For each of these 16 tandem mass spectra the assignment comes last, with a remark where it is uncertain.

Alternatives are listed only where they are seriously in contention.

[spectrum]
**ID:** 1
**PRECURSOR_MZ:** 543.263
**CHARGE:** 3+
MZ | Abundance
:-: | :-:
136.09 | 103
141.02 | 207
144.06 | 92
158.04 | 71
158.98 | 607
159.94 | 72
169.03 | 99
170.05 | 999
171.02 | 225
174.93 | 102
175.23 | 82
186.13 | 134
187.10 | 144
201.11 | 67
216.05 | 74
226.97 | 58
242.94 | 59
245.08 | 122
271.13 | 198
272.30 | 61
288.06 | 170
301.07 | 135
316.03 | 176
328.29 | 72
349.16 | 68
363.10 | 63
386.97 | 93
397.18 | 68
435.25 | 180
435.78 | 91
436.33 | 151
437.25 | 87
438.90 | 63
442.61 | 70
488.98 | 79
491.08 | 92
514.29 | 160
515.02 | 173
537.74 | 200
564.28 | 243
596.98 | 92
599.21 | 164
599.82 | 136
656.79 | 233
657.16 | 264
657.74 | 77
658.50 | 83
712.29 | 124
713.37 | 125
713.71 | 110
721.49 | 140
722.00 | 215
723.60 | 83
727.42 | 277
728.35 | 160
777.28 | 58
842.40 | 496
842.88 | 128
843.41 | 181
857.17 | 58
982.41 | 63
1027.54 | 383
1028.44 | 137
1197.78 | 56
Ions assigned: y(1) = 175.23 | y(3) = 435.25 | y(4) = 564.28 | y(6) = 842.40 | y(7) = 1027.54 | y(7)++ = 514.29 | y(9) = 1197.78 | y(9)++ = 599.21 | y(10)++ = 657.16 | y(11)++ = 721.49 | b(2) = 316.03 | b(3)++ = 216.05 | y(1)-NH3 = 158.04 | y(2)-NH3 = 271.13 | y(11)-H2O++ = 712.29 | y(2) or a(2) = 288.06 | y(5) or b(11)++ = 727.42 | imm Y = 136.09 | imm W = 158.98 | y(7) isotope = 1028.44
Suggested sequence: WEDAVK[+57.0215]DYEFLR
Confidence in the match: 0.90
Mods: carbamidomethylation on K6 | Bond coverage: 8 of 11

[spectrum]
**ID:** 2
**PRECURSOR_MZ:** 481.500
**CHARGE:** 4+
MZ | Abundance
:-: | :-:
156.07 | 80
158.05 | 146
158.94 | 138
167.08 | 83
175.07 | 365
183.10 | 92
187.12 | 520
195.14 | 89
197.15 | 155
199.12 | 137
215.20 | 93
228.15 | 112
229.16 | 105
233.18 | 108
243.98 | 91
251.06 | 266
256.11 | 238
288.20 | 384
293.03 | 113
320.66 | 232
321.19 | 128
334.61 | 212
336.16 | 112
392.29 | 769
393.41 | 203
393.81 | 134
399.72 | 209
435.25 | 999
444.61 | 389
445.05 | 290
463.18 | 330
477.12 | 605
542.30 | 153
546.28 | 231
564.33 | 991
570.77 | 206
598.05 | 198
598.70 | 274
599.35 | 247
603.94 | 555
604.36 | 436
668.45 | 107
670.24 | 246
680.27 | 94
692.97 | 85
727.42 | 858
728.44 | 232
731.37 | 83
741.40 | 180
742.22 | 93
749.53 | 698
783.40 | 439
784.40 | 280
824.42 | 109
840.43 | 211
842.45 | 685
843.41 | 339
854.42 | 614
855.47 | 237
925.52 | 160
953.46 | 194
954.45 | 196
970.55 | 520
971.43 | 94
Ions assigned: y(1) = 175.07 | y(2) = 288.20 | y(3) = 435.25 | y(4) = 564.33 | y(5) = 727.42 | y(6) = 842.45 | y(7) = 970.55 | y(9)++ = 570.77 | y(11)++ = 692.97 | b(2) = 197.15 | b(5) = 668.45 | b(6) = 783.40 | b(6)++ = 392.29 | b(7) = 854.42 | b(8) = 953.46 | b(11)++ = 680.27 | y(6)-H2O = 824.42 | y(4)-H2O or b(13)+++ = 546.28 | y(5) isotope = 728.44 | b(6) isotope = 784.40 | y(6) isotope = 843.41 | b(7) isotope = 855.47 | y(7) isotope = 971.43
Suggested sequence: [+26.0157]-LGRWEDAVKDYEFLR
Confidence in the match: 0.85
Lower-ranked matches: other (0.15)
Mods: an acetaldehyde adduct on the N-terminus | Bond coverage: 12 of 14

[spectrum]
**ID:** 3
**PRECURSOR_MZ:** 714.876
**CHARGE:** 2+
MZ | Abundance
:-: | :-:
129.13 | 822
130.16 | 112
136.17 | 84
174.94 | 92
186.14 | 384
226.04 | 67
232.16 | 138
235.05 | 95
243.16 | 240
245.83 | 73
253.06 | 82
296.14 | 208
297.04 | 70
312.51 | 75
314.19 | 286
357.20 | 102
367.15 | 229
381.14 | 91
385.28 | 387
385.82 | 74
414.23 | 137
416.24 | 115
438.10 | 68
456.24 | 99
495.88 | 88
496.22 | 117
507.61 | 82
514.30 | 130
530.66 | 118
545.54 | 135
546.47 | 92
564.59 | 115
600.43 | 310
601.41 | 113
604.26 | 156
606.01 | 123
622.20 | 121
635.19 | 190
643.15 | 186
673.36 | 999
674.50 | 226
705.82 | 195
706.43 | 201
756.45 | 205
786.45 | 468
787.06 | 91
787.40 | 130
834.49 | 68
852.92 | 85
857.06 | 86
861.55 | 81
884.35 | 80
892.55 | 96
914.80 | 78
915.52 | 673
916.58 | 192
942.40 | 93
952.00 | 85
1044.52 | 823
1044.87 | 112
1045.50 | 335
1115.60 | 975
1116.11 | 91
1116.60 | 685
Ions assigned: y(6) = 673.36 | y(8) = 916.58 | y(10) = 1044.52 | b(4) = 385.28 | b(5) = 456.24 | b(8) = 756.45 | a(4) = 357.20 | parent-H2O++ = 705.82 | y(6) isotope = 674.50
Suggested sequence: VLDGAGDKQAIGER
Confidence in the match: 0.35
Lower-ranked matches: other (0.65)

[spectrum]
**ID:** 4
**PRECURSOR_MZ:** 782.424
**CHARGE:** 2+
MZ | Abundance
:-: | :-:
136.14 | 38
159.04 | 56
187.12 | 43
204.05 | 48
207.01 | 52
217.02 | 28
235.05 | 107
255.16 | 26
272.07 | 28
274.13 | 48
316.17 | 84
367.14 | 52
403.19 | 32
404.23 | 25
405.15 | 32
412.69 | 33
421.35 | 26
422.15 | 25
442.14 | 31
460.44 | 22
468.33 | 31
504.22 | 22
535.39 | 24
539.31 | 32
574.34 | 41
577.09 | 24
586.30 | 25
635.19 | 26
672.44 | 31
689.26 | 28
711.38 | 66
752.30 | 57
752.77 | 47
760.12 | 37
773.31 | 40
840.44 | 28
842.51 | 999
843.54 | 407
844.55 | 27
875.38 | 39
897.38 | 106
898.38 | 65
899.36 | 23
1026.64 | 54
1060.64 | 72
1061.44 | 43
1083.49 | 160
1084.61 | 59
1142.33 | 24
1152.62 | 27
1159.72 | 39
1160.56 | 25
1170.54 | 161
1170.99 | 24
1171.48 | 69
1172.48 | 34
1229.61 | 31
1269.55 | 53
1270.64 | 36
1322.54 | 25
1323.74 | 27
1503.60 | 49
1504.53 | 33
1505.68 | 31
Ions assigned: y(6) = 574.34 | y(11) = 1060.64 | y(12) = 1159.72 | y(13) = 1322.54 | b(3) = 405.15 | b(4) = 504.22 | y(3)-NH3 = 316.17 | imm Y = 136.14
Suggested sequence: KIYVGQGEN[+0.9840]GIASVK
Confidence in the match: 0.60
Lower-ranked matches: other (0.40)

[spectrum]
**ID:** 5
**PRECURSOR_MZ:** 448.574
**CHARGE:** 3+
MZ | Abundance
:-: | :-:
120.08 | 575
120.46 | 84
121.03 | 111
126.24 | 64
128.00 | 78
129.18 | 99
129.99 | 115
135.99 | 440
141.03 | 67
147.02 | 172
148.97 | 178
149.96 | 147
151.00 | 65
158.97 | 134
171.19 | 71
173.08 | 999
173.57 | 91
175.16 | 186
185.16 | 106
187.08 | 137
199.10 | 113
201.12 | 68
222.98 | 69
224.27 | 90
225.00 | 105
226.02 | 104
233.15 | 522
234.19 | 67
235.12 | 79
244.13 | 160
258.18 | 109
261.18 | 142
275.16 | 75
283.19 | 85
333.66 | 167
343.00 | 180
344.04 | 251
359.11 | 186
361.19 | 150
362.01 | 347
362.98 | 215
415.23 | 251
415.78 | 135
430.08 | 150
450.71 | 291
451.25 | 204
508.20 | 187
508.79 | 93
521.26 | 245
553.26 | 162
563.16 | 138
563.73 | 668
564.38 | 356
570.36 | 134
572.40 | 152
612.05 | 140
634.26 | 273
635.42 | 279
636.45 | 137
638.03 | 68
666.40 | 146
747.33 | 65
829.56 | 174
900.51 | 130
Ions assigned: y(1) = 175.16 | y(3) = 359.11 | y(4) = 553.26 | y(5) = 666.40 | y(5)++ = 333.66 | y(6) = 829.56 | y(6)++ = 415.23 | y(7) = 900.51 | y(7)++ = 450.71 | y(8)++ = 508.20 | y(9)++ = 572.40 | b(2) = 201.12 | b(5)++ = 258.18 | a(2) = 173.08 | imm Y = 135.99
Suggested sequence: SIQDAYIH[+57.0215]AIR
Confidence in the match: 0.75
Lower-ranked matches: other (0.25)

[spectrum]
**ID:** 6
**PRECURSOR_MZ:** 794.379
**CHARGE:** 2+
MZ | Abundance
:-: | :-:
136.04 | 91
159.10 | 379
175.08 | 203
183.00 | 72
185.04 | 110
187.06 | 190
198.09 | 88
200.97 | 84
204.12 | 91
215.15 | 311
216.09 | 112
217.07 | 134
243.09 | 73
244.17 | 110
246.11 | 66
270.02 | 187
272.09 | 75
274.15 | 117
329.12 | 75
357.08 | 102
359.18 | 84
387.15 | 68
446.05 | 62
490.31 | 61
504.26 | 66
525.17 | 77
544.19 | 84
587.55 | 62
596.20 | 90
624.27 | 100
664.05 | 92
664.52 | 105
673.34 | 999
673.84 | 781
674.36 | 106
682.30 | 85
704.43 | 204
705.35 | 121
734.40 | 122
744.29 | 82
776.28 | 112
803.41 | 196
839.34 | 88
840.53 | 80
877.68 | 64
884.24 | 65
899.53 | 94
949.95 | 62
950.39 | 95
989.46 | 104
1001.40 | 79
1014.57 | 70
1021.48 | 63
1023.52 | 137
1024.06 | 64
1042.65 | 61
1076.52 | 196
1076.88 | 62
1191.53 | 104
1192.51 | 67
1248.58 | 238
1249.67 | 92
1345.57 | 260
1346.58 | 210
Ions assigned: y(1) = 175.08 | y(4) = 504.26 | y(6) = 704.43 | y(7) = 803.41 | y(8) = 989.46 | y(9) = 1076.52 | y(10) = 1191.53 | y(10)++ = 596.20 | y(11) = 1248.58 | y(12) = 1345.57 | y(12)++ = 673.34 | b(2) = 243.09 | b(8) = 884.24 | a(2) = 215.15 | y(6) isotope = 705.35 | y(10) isotope = 1192.51 | y(11) isotope = 1249.67 | y(12) isotope = 1346.58
Suggested sequence: ELPGDSE[+57.0215]VAESLER
Confidence in the match: 0.90
Mods: carbamidomethylation on E7 | Bond coverage: 9 of 13

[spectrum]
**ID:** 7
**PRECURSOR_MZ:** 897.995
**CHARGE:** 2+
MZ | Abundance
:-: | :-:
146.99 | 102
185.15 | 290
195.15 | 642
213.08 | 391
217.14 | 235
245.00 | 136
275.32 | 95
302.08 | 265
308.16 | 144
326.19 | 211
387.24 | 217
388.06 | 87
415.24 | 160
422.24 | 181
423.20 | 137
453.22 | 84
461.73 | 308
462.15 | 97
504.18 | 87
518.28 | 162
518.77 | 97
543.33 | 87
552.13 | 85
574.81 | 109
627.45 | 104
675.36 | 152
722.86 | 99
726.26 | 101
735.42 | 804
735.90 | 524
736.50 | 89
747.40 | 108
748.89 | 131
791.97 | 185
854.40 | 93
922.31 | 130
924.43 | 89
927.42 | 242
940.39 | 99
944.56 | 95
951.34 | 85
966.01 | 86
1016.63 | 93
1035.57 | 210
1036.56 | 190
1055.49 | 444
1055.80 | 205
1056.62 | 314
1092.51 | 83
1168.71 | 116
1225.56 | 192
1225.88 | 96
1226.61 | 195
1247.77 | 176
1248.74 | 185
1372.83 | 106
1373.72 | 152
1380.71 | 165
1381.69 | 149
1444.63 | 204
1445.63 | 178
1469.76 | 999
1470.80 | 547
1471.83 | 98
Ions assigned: y(1) = 146.99 | y(3) = 422.24 | y(8) = 927.42 | y(10) = 1055.49 | y(11) = 1168.71 | y(12) = 1225.56 | y(13) = 1372.83 | y(14) = 1469.76 | y(14)++ = 735.42 | y(15)++ = 791.97 | b(2) = 213.08 | b(3) = 326.19 | b(4) = 423.20 | b(6) = 627.45 | b(14) = 1373.72 | b(2)-H2O = 195.15 | b(3)-H2O = 308.16 | b(13)-H2O = 1226.61 | a(2) = 185.15 | y(14) isotope = 1470.80
Suggested sequence: [+26.0157]-VSIPFGIGAGTAFEFKK
Confidence in the match: 0.85
Lower-ranked matches: other (0.15)
Mods: an acetaldehyde adduct on the N-terminus | Bond coverage: 9 of 16

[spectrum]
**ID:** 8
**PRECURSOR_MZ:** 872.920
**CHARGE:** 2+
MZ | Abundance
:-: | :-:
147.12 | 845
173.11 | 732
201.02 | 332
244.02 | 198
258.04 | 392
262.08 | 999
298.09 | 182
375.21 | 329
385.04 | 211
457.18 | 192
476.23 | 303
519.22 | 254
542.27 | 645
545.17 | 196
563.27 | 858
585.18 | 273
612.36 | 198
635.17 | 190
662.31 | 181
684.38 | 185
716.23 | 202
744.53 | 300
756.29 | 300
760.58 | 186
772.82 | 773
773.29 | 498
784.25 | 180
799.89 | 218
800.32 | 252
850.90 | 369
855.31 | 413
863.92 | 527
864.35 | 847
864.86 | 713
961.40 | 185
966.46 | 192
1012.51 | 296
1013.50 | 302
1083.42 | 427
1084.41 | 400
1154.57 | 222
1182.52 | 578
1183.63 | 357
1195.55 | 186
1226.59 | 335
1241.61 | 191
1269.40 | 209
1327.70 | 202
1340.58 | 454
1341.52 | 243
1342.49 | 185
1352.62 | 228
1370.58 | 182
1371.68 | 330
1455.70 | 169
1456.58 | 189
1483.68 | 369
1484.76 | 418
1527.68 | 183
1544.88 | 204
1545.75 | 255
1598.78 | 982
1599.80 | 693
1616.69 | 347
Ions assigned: y(1) = 147.12 | y(2) = 262.08 | y(3) = 375.21 | y(4) = 476.23 | y(5) = 563.27 | y(6) = 662.31 | y(9) = 961.40 | y(11) = 1226.59 | y(12) = 1340.58 | y(13)++ = 744.53 | y(14) = 1544.88 | y(14)++ = 772.82 | b(2) = 201.02 | b(3) = 258.04 | b(5) = 519.22 | b(7) = 784.25 | b(9) = 1012.51 | b(10) = 1083.42 | b(11) = 1182.52 | b(12) = 1269.40 | b(13) = 1370.58 | b(14) = 1483.68 | b(15) = 1598.78 | y(2)-H2O = 244.02 | y(5)-H2O = 545.17 | y(14)-NH3 = 1527.68 | b(13)-H2O = 1352.62 | a(2) = 173.11 | a(7) = 756.29 | a(14) = 1455.70 | parent-H2O++ = 864.35 | parent-NH3++ = 864.86 | b(11) isotope = 1183.63 | y(12) isotope = 1341.52 | b(14) isotope = 1484.76 | b(15) isotope = 1599.80
Suggested sequence: SLGFNNEVEAVSTLDK plus a sodium ion in place of a proton (+21.982 Da), site not determined
Confidence in the match: 0.90

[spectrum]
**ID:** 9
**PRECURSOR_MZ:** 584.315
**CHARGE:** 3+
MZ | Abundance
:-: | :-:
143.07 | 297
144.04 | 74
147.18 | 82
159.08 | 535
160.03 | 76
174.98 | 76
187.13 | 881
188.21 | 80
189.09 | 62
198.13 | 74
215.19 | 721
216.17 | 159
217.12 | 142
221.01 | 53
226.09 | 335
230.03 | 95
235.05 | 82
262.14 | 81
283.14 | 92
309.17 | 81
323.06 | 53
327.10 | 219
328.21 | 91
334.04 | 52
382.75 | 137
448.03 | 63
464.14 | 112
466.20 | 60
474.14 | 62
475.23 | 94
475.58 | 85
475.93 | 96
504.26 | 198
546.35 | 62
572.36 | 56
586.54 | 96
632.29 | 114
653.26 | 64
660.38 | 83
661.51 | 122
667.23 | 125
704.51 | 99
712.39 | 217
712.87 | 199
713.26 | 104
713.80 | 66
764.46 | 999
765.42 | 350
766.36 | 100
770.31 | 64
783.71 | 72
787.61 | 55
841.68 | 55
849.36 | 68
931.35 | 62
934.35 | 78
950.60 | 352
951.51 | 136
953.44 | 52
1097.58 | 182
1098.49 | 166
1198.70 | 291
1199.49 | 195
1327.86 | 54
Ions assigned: y(1) = 174.98 | y(2) = 262.14 | y(4) = 504.26 | y(5) = 667.23 | y(6) = 764.46 | y(6)++ = 382.75 | y(7) = 950.60 | y(7)++ = 475.93 | y(8) = 1097.58 | y(9) = 1198.70 | y(11)++ = 712.39 | b(2) = 215.19 | a(2) = 187.13 | imm W = 159.08 | y(6) isotope = 765.42 | y(7) isotope = 951.51
Suggested sequence: TLLPQTFWPYGK[+57.0215]SR
Confidence in the match: 0.75
Lower-ranked matches: other (0.25)

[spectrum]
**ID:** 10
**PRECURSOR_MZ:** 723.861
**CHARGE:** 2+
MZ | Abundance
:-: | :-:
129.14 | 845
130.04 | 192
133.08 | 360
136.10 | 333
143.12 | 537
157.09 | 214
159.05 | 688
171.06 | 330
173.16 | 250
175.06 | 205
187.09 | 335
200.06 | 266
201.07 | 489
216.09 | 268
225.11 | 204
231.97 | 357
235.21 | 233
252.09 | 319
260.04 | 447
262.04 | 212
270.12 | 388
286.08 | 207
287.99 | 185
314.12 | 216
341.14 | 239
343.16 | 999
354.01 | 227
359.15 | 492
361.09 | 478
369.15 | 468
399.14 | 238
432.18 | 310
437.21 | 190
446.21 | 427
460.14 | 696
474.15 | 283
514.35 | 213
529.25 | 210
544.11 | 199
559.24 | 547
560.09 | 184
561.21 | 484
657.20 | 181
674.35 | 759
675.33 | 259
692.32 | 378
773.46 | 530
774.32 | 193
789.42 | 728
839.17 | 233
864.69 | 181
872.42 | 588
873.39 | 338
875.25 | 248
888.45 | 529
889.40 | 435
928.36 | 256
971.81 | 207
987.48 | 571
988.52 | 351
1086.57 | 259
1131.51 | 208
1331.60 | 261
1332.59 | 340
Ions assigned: y(4) = 474.15 | y(5) = 561.21 | y(6) = 674.35 | y(7) = 789.42 | y(8) = 888.45 | y(9) = 987.48 | y(10) = 1086.57 | b(2) = 201.07 | b(3) = 361.09 | b(4) = 460.14 | b(5) = 559.24 | b(7) = 773.46 | b(12) = 1331.60 | b(3)-H2O = 343.16 | a(2) = 173.16 | a(4) = 432.18 | y(5)-NH3 or y(10)++ = 544.11 | y(6)-NH3 or b(12)-H2O++ = 657.20 | b(5) isotope = 560.09 | y(6) isotope = 675.33 | b(7) isotope = 774.32 | y(9) isotope = 988.52
Suggested sequence: VTC[+57.0215]VVVDISKDDP
Confidence in the match: 0.98
Mods: carbamidomethylation on C3 | Bond coverage: 9 of 12 | Peptide ends: one end was not made by the enzyme

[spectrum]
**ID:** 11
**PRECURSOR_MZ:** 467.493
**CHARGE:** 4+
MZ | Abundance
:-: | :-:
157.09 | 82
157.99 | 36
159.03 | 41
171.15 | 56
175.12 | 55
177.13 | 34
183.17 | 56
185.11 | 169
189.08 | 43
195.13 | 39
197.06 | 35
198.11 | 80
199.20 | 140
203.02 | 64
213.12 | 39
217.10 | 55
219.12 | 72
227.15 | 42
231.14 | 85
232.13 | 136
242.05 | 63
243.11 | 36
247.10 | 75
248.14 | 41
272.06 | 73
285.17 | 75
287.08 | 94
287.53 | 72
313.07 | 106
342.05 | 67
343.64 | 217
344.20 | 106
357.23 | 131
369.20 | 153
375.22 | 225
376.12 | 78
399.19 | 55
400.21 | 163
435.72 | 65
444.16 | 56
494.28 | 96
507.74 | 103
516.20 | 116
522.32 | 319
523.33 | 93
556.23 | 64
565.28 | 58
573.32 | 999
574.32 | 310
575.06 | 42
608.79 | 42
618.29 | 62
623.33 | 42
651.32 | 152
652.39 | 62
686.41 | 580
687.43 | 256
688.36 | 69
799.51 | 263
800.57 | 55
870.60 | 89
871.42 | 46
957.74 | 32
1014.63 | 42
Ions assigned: y(1) = 175.12 | y(2) = 232.13 | y(3) = 369.20 | y(3)++ = 185.11 | y(4) = 516.20 | y(5) = 573.32 | y(5)++ = 287.08 | y(6) = 686.41 | y(6)++ = 343.64 | y(7) = 799.51 | y(8)++ = 435.72 | y(10) = 1014.63 | y(10)++ = 507.74 | y(12)++ = 608.79 | b(3) = 375.22 | b(4) = 522.32 | b(5) = 651.32 | y(1)-H2O = 157.09 | b(3)-H2O = 357.23 | a(4) = 494.28 | a(5) = 623.33 | b(3) isotope = 376.12 | b(4) isotope = 523.33 | y(5) isotope = 574.32 | b(5) isotope = 652.39 | y(6) isotope = 687.43 | y(7) isotope = 800.57
Suggested sequence: KFVFESN[+0.9840]GSALIGFHGR
Confidence in the match: 0.98
Mods: deamidation on N7 | Bond coverage: 12 of 16

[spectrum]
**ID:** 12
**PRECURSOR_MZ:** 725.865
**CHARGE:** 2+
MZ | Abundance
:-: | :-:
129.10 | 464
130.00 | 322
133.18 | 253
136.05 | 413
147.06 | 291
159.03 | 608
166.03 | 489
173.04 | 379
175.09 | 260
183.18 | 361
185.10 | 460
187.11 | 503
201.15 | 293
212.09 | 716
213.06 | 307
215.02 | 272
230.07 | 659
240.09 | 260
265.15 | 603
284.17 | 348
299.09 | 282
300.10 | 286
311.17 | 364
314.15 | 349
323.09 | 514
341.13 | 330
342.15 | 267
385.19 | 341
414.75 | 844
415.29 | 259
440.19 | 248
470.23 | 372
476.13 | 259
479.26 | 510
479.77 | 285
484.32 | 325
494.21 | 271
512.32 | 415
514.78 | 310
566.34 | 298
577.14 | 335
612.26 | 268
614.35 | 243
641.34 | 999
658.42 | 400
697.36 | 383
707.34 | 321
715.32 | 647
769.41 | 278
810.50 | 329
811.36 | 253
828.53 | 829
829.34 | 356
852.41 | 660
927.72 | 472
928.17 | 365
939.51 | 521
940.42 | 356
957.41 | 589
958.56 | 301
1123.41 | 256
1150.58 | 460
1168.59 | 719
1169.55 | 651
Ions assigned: y(1) = 166.03 | y(2) = 265.15 | y(9) = 940.42 | b(2) = 230.07 | b(6) = 658.42 | b(7) = 715.32 | b(8) = 828.53 | b(9) = 957.41 | y(5)-H2O = 476.13 | b(2)-H2O = 212.09 | b(3)-H2O = 299.09 | b(3)-NH3 = 300.10 | b(7)-H2O = 697.36 | y(5) or b(5)-NH3 = 494.21 | b(8) isotope = 829.34 | b(9) isotope = 958.56
Suggested sequence: QTSPPFGLEAGTVF
Confidence in the match: 0.99
Mods: none | Bond coverage: 8 of 13 | Peptide ends: one end was not made by the enzyme

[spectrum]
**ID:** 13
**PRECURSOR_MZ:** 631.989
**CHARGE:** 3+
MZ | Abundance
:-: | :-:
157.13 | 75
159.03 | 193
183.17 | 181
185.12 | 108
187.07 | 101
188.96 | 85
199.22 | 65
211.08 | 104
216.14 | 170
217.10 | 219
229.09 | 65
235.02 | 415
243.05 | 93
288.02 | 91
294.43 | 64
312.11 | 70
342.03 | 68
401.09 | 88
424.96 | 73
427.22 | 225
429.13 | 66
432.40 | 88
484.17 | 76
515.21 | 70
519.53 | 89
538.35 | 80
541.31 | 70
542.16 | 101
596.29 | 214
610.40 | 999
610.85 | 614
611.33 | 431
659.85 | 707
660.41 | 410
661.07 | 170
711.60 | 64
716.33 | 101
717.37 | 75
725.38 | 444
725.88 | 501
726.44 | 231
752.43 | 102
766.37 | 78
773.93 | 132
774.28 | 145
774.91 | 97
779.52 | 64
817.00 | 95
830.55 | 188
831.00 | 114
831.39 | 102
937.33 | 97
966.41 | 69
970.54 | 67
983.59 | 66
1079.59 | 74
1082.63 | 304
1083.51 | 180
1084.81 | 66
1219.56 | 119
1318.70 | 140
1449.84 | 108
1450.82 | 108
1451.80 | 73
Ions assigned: y(2) = 235.02 | b(2) = 159.03 | b(3) = 288.02 | b(4) = 401.09 | b(7) = 779.52 | b(9) = 983.59 | b(10) = 1082.63 | b(10)++ = 542.16 | b(11) = 1219.56 | b(11)++ = 610.40 | b(12) = 1318.70 | b(12)++ = 659.85 | b(13)++ = 725.38 | b(14)++ = 774.28 | b(15)++ = 830.55 | y(2)-H2O = 217.10 | y(4)-H2O = 427.22 | b(9)-NH3 = 966.41 | b(13)-H2O++ = 716.33 | b(10) isotope = 1083.51
Suggested sequence: ASELLHQFGVHVMPLTN[+0.9840]
Confidence in the match: 0.98
Mods: deamidation on N17 | Bond coverage: 11 of 16 | From protein: Jacalin-related lectin 33 (JAL33, O04311)

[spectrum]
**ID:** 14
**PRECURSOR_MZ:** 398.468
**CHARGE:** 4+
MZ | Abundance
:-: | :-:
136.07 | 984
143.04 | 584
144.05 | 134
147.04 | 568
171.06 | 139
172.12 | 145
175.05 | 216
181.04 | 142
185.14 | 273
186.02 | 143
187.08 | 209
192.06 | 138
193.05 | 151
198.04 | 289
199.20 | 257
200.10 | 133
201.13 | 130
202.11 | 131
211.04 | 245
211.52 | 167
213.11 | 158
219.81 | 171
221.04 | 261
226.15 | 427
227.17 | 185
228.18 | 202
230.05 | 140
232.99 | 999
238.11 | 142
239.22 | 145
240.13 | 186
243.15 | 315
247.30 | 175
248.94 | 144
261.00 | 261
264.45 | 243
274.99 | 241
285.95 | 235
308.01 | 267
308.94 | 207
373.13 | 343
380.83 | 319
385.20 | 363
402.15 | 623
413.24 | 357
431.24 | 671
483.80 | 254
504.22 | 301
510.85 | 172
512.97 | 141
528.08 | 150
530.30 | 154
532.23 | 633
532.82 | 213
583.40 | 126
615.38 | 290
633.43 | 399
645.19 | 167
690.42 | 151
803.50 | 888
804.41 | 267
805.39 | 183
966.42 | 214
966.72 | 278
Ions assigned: y(1) = 147.04 | y(4) = 504.22 | y(5) = 633.43 | y(7) = 803.50 | y(7)++ = 402.15 | y(8) = 966.72 | y(8)++ = 483.80 | y(9)++ = 532.23 | b(2) = 243.15 | b(4) = 431.24 | y(3)-H2O = 385.20 | b(2)-NH3 = 226.15 | b(4)-H2O = 413.24 | y(5)-H2O or y(11)-H2O++ = 615.38 | imm Y = 136.07 | y(7) isotope = 804.41
Suggested sequence: [+57.0215]-GKTSPPYGLETQKK
Confidence in the match: 0.50
Lower-ranked matches: GK[+57.0215]TSPPYGLETQKK (0.20); other (0.30)

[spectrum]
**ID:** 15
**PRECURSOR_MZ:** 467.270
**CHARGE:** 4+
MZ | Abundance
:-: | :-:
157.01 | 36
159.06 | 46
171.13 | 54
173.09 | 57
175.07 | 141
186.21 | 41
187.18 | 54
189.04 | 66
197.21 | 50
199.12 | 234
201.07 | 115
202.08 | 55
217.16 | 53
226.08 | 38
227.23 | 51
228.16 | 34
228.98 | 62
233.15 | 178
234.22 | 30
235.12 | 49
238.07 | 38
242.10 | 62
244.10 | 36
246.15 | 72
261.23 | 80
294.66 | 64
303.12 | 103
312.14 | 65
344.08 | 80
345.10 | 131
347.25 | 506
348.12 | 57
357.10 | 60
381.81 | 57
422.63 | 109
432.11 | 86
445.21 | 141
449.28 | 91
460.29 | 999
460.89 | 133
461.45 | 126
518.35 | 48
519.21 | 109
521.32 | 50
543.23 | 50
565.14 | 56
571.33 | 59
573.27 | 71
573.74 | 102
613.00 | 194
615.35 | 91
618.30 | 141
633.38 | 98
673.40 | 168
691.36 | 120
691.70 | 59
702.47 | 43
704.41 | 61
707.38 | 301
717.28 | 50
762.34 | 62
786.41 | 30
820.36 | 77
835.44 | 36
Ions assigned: none made
Suggested sequence: no reliable match

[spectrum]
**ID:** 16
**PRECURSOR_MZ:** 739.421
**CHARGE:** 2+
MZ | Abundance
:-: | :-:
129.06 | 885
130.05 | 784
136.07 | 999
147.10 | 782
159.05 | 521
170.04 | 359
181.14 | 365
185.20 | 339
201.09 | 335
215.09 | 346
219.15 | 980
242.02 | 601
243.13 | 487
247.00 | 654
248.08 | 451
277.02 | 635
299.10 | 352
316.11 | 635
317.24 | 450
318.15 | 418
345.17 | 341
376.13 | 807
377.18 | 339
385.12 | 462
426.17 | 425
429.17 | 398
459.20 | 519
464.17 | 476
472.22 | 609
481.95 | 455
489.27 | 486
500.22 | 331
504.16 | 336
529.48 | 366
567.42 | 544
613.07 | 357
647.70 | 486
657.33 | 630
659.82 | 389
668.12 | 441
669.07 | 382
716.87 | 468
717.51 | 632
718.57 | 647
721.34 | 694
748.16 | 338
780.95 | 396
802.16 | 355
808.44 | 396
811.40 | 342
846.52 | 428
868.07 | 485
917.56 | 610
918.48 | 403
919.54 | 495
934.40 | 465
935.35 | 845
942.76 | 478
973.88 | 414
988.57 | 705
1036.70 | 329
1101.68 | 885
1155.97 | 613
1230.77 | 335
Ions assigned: none made
Suggested sequence: no reliable match

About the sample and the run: organism=Arabidopsis thaliana. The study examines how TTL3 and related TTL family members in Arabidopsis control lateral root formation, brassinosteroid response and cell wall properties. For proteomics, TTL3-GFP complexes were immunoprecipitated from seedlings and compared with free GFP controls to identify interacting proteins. Protease used: trypsin. Mass spectrometer used: Orbitrap Fusion. Fragment m/z values are accurate only to about 0.5.